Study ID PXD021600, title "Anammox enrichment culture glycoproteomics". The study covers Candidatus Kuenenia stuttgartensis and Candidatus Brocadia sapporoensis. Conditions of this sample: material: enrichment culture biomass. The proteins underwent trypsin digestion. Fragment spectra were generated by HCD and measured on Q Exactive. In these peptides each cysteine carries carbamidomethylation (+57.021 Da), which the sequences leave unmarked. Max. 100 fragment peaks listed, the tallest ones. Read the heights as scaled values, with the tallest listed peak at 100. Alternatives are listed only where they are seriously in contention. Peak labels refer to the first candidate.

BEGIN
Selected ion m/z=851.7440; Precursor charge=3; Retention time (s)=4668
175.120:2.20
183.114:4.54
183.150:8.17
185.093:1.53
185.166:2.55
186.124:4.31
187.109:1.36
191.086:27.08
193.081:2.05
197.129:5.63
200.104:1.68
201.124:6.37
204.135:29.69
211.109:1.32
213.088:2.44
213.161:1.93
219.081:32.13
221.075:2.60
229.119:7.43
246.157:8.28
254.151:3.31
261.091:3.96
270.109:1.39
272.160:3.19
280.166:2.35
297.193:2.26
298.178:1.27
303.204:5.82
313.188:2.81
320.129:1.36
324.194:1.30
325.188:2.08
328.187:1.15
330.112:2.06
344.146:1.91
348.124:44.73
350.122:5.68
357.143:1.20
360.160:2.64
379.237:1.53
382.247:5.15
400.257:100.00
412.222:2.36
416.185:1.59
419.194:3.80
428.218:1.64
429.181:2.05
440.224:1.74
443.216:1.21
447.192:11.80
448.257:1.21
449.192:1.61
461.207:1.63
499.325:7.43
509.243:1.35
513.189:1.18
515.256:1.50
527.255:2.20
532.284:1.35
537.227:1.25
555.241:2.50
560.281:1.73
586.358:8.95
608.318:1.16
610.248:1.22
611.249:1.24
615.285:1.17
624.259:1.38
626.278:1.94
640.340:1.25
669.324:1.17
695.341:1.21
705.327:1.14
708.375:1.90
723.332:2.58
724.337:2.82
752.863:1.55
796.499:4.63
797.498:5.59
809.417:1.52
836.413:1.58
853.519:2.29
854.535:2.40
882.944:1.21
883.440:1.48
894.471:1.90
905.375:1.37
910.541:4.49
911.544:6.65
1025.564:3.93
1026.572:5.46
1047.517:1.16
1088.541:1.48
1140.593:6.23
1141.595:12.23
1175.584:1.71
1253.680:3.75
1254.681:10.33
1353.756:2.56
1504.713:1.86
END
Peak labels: 175.12 y1+, 246.16 y2+, 708.38 y6+, 894.47 y8+, 1175.58 y11+, 1504.71 y14+, 752.86 y14++, 882.94 y16++, 219.08 b2+, 191.09 a2+, 883.44 y16++ 13C
Proposed peptide: MSPDGSTLFISNQSGHSVTFVDAR [0.90]
Modified residues: none
Formula: C109H169N31O38S
Precursor error: +5.3 ppm
Backbone bonds with an ion: 8 of 23
Neutral mass: 2552.210 Da
Order not shown by the fragments: M1-S2, P3-L8, F9-I10, S11-Q13, S14-H16, S17-V18, T19-D22